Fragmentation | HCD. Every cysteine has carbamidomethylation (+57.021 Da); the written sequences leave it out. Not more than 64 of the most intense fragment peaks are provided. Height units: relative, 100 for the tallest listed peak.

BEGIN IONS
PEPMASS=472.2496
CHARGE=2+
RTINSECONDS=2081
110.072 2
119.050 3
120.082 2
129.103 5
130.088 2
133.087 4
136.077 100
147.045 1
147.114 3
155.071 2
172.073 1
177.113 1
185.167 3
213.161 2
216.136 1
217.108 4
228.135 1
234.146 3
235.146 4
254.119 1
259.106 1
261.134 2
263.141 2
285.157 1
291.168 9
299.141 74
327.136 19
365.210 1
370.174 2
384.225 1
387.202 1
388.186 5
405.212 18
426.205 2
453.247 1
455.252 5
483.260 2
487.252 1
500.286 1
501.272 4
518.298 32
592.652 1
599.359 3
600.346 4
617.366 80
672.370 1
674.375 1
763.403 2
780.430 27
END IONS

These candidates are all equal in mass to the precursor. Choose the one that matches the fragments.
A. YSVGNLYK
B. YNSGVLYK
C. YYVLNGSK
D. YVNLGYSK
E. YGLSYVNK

YYVLNGSK (C).

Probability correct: 0.99
Annotated peaks:
129.103  y(1)-H2O
130.088  y(1)-NH3
136.077  immonium Y
147.114  y(1)
172.073  int. NG
185.167  int. VL-CO
213.161  int. VL
216.136  y(2)-H2O
228.135  int. LN
234.146  y(2)
235.146  int. YV-CO
259.106  int. NGS
263.141  int. YV
285.157  int. LNG
291.168  y(3)
299.141  a(2)
327.136  b(2)
384.225  int. VLNG
387.202  y(4)-H2O
388.186  y(4)-NH3
405.212  y(4)
426.205  b(3)
500.286  y(5)-H2O
501.272  y(5)-NH3
518.298  y(5)
599.359  y(6)-H2O
617.366  y(6)
763.403  y(7)-NH3
780.430  y(7)